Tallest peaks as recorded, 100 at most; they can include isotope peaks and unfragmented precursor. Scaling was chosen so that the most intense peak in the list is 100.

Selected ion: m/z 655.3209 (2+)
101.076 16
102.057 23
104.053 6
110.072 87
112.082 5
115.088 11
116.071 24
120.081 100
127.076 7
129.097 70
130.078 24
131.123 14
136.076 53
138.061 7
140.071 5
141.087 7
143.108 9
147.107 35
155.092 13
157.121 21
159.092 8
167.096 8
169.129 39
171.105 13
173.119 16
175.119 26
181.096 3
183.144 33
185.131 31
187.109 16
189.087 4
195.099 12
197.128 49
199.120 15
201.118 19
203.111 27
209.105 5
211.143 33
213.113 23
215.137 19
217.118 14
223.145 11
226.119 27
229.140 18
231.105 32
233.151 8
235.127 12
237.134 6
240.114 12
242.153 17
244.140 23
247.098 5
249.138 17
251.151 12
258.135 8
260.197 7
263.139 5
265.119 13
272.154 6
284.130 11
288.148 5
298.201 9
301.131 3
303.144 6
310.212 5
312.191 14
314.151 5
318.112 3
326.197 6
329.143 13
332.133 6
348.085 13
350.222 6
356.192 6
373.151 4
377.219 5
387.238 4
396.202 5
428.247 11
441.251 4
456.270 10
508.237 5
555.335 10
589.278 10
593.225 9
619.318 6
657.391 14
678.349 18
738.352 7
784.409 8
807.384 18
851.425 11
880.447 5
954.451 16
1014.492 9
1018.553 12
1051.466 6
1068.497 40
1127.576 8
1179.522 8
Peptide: IQNFEGIC(+45.99)IAR (near certain)
Elemental formula: C56H92N16O16S2 | Monoisotopic mass: 1308.6319 Da | Precursor error: -3.5 ppm | Bonds covered: 6 of 10 | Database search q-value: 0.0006 | Protein match: Large ribosomal subunit protein bL19 (rplS, A8FLE3) | Organism: Campylobacter jejuni | Order taken from the database: I1-Q2, G6-I7, C8-A10
Peaks accounted for:
120.081 immonium F
175.119 y(1)
242.153 b(2)
356.192 b(3)
508.237 y(4)
678.349 y(6)
807.384 y(7)
954.451 y(8)
1051.466 y(9)-NH3
1068.497 y(9)
1179.522 y(10)-NH3

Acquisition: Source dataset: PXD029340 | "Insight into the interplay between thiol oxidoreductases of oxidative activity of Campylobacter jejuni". The analysed material came from Campylobacter jejuni subsp. jejuni 81116. Recorded for this sample: strain: 81116; genome: CP000814; material: cells; extract: periplasmic proteins (osmotic shock, TCA precipitation); medium: BHI with 5% fetal bovine serum; time: 16-18 h; setting: microaerobic, 37 °C. Peptides were generated by digestion with trypsin. Instrument: Q Exactive.